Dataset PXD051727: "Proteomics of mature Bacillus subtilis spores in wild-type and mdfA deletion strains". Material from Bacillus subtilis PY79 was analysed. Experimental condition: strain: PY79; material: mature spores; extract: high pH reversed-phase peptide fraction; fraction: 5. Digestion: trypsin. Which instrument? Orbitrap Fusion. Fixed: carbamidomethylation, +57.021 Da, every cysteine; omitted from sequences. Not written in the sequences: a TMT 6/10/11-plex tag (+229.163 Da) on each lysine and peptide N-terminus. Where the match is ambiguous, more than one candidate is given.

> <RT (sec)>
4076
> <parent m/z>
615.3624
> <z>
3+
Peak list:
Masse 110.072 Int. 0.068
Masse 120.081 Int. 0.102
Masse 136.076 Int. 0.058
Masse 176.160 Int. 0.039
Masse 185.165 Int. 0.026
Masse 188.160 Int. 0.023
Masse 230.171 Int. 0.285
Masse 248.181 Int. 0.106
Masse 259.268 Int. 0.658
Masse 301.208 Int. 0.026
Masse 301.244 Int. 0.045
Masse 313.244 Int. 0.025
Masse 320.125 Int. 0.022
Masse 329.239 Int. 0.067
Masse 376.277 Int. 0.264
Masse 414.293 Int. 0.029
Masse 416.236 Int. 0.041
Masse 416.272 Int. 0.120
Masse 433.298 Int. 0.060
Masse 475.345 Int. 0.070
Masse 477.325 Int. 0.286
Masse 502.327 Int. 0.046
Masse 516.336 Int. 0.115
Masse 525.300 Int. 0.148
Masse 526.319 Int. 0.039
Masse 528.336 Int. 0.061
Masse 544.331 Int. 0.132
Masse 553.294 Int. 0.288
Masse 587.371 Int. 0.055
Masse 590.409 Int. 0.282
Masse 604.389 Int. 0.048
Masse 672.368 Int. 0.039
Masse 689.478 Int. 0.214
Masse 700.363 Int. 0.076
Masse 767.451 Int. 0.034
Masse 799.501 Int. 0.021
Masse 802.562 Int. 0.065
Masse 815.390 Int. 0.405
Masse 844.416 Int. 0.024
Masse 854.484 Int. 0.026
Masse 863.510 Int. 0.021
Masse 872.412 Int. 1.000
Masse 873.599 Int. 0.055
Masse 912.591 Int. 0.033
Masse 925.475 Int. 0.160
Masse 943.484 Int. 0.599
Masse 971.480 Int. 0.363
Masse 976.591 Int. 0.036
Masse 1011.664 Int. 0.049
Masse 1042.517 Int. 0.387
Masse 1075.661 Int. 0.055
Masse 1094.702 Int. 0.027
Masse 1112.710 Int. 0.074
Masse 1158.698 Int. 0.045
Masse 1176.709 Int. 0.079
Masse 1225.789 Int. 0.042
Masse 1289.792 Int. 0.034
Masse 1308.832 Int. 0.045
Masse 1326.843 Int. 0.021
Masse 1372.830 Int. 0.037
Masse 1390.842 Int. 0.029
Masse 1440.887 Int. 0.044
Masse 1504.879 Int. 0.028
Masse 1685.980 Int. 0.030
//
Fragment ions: {"immonium H": 110.072, "immonium F": 120.081, "tag ion": 230.171, "internal FDG": 320.125, "y1": 376.277, "b2": 416.236, "y2": 477.325, "a3": 525.300, "b3": 553.294, "y3": 590.409, "a4": 672.368, "y4": 689.478, "b4": 700.363, "y5": 802.562, "b5": 815.390, "a6": 844.416, "b6": 872.412, "y6": 873.599, "a7": 943.484, "b7": 971.480, "b8": 1042.517}
Peptide call: EGHFDGVAIVLTK (confident, 99%)
PTMs: only the fixed ones
Formula: C79[13C]8H140N18[15N]2O23
Theoretical neutral mass: 1843.0609 Da
Explained intensity: 64%
Cleavages seen: 11 of 12
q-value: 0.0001
Source protein: Pantothenate synthetase (panC, P52998)
Species: Bacillus subtilis